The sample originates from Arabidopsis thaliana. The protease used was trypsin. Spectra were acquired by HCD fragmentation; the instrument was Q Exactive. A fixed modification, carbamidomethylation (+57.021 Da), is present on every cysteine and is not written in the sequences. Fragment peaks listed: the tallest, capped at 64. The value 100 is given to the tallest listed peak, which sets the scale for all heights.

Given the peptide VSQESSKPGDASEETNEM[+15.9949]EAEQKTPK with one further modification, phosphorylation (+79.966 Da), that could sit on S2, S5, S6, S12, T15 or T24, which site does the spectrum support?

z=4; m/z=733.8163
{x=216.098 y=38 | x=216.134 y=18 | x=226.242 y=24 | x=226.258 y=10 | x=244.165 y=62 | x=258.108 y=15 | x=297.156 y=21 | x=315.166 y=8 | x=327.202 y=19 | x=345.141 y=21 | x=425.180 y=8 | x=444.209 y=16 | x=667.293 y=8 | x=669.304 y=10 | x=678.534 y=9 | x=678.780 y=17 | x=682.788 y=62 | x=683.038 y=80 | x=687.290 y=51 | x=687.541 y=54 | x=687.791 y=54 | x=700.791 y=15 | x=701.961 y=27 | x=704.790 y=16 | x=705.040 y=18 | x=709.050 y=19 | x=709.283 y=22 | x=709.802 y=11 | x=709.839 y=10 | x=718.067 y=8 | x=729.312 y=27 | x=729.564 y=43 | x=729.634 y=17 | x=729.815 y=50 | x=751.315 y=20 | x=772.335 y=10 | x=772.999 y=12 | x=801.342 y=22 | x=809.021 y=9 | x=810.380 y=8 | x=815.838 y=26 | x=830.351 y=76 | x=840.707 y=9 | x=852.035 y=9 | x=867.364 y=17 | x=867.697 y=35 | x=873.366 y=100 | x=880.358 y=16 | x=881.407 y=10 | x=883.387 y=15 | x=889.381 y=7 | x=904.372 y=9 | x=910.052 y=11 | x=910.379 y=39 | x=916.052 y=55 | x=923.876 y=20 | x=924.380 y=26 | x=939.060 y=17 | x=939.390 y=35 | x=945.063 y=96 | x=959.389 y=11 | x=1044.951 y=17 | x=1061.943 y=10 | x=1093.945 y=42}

The modification is located at T24, i.e. VSQESSKPGDASEETNEM[+15.9949]EAEQKT[+79.9663]PK. The evidence from y11++ at 700.791, y7 at 881.407 and b20++ at 1061.943 fits T24 and not T15. Fits T24, not S12: y12++ at 751.315, y13++ at 815.838 and y14++ at 880.358. What is seen for y13++ at 815.838, y15++ at 923.876 and y19++ at 1093.945 fits T24 and does not fit S6.

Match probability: 99%
Peak assignments:
244.165  y2
425.180  y3
810.380  y6
881.407  y7
700.791  y11++
751.315  y12++
815.838  y13++
880.358  y14++
923.876  y15++
959.389  y16++
1093.945  y19++
729.634  y19+++
772.335  y20+++
801.342  y21+++
830.351  y22+++
873.366  y23+++
916.052  y24+++
687.290  y24++++
945.063  y25+++
709.050  y25++++
315.166  b3
444.209  b4
1061.943  b20++
327.202  y3-H3PO4
1044.951  y19-H3PO4++
297.156  b3-H2O
729.312  prec-H2O++++
729.564  prec-NH3++++
216.098  int SQ
216.134  int SK
258.108  int QE
345.141  int SQE
687.541  y24++++ M+1
687.791  y24++++ M+2
729.815  prec-NH3++++ M+1
924.380  y15++ M+1